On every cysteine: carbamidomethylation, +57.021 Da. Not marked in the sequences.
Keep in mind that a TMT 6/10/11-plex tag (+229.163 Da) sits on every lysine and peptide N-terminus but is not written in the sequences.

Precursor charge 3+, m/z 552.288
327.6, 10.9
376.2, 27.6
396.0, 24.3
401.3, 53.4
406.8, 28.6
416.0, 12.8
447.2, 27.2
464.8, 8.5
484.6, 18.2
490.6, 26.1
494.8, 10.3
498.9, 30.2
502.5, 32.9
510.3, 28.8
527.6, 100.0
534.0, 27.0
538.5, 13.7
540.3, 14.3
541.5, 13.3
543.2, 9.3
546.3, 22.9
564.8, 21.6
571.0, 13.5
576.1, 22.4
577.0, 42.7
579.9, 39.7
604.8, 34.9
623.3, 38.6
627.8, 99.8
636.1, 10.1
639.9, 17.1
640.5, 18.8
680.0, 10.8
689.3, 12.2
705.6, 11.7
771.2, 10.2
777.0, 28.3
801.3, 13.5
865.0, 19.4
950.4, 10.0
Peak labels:
* 376.2 = y1
* 447.2 = y2
* 576.1 = y3
* 639.9 = y10²⁺
* 396.0 = b6²⁺
* 950.4 = b7
* 540.3 = b8²⁺
* 604.8 = b9²⁺
* 640.5 = b10²⁺
Candidates, best first:
1. FADVAGCEEAK (very likely)
Chemical formula: C66[13C]8H117N15[15N]2O23S | Theoretical neutral mass: 1653.8438 Da | Share of listed intensity explained: 19% | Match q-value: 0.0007 | From protein: Mitochondrial inner membrane m-AAA protease component AFG3L1 (Afg3l1, Q920A7) | Position in protein: 299-309 | Observed mass: 1653.842 Da | Order not fixed by the main ion series: A2-G6

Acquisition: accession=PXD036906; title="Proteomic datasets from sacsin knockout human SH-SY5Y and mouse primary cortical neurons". Species sampled: Mus musculus. Peptides were produced with trypsin as the protease. Fragmentation was carried out by CID. Fragment tolerance: 0.5 m/z.